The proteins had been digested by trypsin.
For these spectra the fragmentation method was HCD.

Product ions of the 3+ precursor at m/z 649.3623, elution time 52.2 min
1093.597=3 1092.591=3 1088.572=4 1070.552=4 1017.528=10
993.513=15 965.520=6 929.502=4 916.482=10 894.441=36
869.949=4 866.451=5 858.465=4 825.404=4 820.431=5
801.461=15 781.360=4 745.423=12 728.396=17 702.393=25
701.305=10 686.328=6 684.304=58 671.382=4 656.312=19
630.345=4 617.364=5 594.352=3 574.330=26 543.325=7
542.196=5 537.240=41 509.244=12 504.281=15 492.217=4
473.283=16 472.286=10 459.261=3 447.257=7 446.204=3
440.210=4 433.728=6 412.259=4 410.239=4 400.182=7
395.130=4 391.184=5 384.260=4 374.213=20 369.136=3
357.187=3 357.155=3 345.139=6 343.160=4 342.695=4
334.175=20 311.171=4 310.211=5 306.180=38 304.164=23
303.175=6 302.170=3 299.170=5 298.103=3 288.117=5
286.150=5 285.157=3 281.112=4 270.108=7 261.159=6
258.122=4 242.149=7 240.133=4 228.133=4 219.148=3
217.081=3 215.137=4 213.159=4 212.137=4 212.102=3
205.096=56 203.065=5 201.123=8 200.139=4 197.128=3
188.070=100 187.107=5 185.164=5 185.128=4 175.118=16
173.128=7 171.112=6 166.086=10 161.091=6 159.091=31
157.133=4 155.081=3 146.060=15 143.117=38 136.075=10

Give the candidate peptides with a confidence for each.
[Carbamidomethyl]-LYIGLAGLATDVQTVAQR 0.90

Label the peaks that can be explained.
136.08,imm Y
143.12,a(1)
171.11,b(1)
175.12,y(1)
242.15,internal-GLA
270.11,internal-ATD-H2O
286.15,y(2)-NH3
288.12,internal-ATD
299.17,internal-VAQ
303.18,y(2)
306.18,a(2)
334.18,b(2)
342.70,y(6)-H2O(2+)
343.16,internal-DVQ
357.19,y(3)-NH3
374.21,y(3)
447.26,b(3)
473.28,y(4)
504.28,b(4)
574.33,y(5)
617.36,b(5)
702.39,y(6)
745.42,b(7)
801.46,y(7)
916.48,y(8)
1017.53,y(9)
1070.55,y(10)-H2O
1088.57,y(10)